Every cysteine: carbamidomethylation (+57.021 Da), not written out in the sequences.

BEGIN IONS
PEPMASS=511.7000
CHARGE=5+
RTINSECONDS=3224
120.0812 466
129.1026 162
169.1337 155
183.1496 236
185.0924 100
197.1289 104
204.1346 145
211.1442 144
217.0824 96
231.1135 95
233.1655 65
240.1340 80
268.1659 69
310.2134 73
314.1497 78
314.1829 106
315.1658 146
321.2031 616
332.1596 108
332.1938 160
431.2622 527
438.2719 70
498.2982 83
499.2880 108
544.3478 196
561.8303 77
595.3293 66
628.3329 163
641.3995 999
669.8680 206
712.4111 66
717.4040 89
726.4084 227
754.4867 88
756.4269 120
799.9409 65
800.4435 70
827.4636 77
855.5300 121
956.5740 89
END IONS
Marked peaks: 204.1346 y2, 332.1938 y3, 431.2622 y4, 544.3478 y5, 641.3995 y6, 321.2031 y6++, 754.4867 y7, 855.5300 y8, 956.5740 y9, 499.2880 b4, 628.3329 b5, 756.4269 b6, 561.8303 b10++, 669.8680 b12++, 726.4084 b13++, 799.9409 b14++, 129.1026 y1-H2O, 314.1829 y3-H2O, 315.1658 y3-NH3, 240.1340 b2-NH3, 185.0924 b3-NH3++, 717.4040 b13-H2O++, 169.1337 int. PV-CO, 183.1496 int. LP-CO, 197.1289 int. PV, 211.1442 int. LP, 217.0824 int. SE, 268.1659 int. PVA, 310.2134 int. PIV, 438.2719 int. PIVQ, 120.0812 imm(F), 800.4435 b14++ M+1
Best candidate: KQEIEKPVAVSELFTTLPIVQGK, probability 90%
Mods: none; Precursor error: +8.5 ppm; Intensity explained: 90%; Measured neutral mass: 2553.464 Da

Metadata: Biological source: Homo sapiens. The protein sample was treated with trypsin for digestion. The technique used to fragment the peptides was HCD.